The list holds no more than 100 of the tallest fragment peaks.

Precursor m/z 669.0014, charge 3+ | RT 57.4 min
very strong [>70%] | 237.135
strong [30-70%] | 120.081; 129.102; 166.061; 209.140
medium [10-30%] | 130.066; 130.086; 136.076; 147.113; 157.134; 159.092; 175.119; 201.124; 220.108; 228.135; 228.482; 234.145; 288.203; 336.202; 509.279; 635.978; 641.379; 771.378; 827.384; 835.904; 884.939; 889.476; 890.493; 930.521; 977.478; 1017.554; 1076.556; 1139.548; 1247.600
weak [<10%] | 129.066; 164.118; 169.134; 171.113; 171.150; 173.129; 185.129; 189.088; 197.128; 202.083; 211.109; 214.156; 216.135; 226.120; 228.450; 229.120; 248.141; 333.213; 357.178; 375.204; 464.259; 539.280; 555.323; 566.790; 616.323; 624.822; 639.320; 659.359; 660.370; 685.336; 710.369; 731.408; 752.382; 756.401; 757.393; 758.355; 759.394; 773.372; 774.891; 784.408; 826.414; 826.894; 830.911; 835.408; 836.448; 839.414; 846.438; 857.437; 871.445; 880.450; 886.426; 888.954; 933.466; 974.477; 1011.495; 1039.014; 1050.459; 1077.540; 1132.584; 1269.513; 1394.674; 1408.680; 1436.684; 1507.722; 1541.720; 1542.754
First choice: VHVQFFDDSPTRGWVSK (confident)
Modifications: none
Error: -1.5 ppm
Share of listed intensity explained: 46%
Bonds covered: 12 of 16
Source protein: DNA mismatch repair protein Msh6 (MSH6, P52701)
Species: Homo sapiens
Order taken from the database: P10-W14
Peak assignments: {"147.11": "y1", "234.15": "y2", "333.21": "y3", "930.52": "y8", "1017.55": "y9", "509.28": "y9 2+", "1132.58": "y10", "566.79": "y10 2+", "1247.60": "y11", "1394.67": "y12", "1541.72": "y13", "771.38": "y13 2+", "835.41": "y14 2+", "884.94": "y15 2+", "635.98": "y16 3+", "237.14": "b2", "336.20": "b3", "464.26": "b4", "886.43": "b15 2+", "129.10": "y1-H2O", "130.09": "y1-NH3", "216.14": "y2-H2O", "826.89": "y14-NH3 2+", "209.14": "a2", "375.20": "int VQF", "120.08": "Imm-F", "159.09": "Imm-W", "835.90": "y14 2+ M+1"}

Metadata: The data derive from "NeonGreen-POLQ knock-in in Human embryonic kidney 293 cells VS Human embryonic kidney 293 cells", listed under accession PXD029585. Origin (species): Homo sapiens. Sample conditions: strain: HEK-293T; material: nuclear extract; extract: mNeonGreen-Trap immunoprecipitation. The sample was digested using trypsin. Fragmentation: HCD; instrument: Orbitrap Exploris 480.